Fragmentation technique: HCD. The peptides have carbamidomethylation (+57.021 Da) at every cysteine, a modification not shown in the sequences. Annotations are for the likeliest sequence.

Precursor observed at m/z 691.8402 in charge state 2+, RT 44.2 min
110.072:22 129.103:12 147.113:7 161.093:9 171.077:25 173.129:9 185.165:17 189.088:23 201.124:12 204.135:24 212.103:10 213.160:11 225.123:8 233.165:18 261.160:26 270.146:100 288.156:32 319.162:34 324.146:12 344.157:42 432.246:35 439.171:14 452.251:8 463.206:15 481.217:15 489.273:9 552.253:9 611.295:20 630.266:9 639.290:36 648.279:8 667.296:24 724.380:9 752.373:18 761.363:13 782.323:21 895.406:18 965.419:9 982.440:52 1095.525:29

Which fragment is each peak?
  344.157 y3 +PNN
  481.217 y4 +H
  667.296 y5 +W
  782.323 y6 +D
  895.406 y7 +L
  982.440 y8 +S
  1095.525 y9 +L
  189.088 b2 +ST
  288.156 b3 +V
  463.206 y4-H2O
  965.419 y8-NH3
  171.077 b2-H2O
  270.146 b3-H2O
  161.093 a2
  173.129 int TV-CO
  185.165 int VL-CO
  201.124 int TV
  212.103 int PN
  213.160 int VL
  324.146 int WH
  439.171 int DWH
  110.072 imm(H)

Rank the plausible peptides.
STVLSLDWHPNN
Confidence: high, 99%

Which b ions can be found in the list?
b2 and b3.